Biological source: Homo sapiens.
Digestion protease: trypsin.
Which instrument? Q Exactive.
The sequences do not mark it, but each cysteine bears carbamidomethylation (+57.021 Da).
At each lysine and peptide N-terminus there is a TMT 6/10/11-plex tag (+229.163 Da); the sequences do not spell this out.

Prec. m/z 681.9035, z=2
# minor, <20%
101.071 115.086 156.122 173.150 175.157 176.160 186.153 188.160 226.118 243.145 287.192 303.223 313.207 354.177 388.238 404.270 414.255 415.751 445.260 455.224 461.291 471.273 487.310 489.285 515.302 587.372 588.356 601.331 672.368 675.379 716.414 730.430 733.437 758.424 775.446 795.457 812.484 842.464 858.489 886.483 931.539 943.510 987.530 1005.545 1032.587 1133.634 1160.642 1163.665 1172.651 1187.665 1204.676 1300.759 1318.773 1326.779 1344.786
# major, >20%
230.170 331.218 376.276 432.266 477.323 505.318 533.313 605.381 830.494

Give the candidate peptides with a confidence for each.
TTTPQQTK (99%)

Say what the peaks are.
y1 376.28 | y2 477.32 | y3 605.38 | y4 733.44 | y5 830.49 | y5 2+ 415.75 | y6 931.54 | y7 1032.59 | b1 331.22 | b2 432.27 | b3 533.31 | b5 758.42 | b6 886.48 | b7 987.53 | y3-H2O 587.37 | y3-NH3 588.36 | y4-NH3 716.41 | y5-H2O 812.48 | b2-H2O 414.26 | b3-H2O 515.30 | a1 303.22 | a2 404.27 | a3 505.32 | a5 730.43 | a6 858.49 | int. PQ 226.12 | int. PQQ 354.18 | int. TPQQ 455.22 | immonium Q 101.07 | tag ion 230.17

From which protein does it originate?
Methionine--tRNA ligase, cytoplasmic (MARS1, P56192), residues 357 to 364.

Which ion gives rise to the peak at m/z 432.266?
The peak at m/z 432.266 belongs to b2, i.e. the first 2 residues (TT), charge 1+.

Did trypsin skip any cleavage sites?
No site was missed.